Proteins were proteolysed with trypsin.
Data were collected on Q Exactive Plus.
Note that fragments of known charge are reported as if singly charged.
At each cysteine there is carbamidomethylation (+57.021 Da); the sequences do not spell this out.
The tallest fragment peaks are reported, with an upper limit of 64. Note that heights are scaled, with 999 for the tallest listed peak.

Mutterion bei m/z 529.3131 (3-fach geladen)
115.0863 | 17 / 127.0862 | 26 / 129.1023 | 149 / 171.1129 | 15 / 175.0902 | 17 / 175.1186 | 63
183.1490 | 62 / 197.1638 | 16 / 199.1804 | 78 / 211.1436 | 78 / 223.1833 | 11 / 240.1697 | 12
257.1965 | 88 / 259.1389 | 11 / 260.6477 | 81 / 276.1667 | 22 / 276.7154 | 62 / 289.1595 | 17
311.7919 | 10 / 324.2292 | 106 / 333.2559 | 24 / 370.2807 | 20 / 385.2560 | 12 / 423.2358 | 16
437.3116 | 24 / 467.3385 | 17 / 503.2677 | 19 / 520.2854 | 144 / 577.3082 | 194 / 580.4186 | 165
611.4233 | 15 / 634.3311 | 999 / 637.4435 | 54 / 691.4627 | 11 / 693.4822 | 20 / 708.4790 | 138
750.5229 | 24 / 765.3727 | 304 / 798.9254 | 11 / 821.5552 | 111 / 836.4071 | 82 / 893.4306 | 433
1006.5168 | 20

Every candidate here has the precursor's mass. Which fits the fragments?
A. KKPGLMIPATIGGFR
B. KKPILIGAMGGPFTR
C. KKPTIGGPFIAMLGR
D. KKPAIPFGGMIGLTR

B, KKPILIGAMGGPFTR.

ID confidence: 0.99
Ion assignments: b2++ 129.10 | IG internal 171.11 | y1+ 175.12 | PI-CO internal 183.15 | PI internal 211.14 | b2-NH3+ 240.17 | b2+ 257.20 | y2-NH3+ 259.14 | y4++ 260.65 | y2+ 276.17 | y5++ 289.16 | PIL internal 324.23 | y3+ 423.24 | PILI internal 437.31 | b4+ 467.34 | y4-NH3+ 503.27 | y4+ 520.29 | y5+ 577.31 | b5+ 580.42 | y6+ 634.33 | b7+ 750.52 | y7+ 765.37 | b8+ 821.56 | y8+ 836.41 | y9+ 893.43 | y10+ 1006.52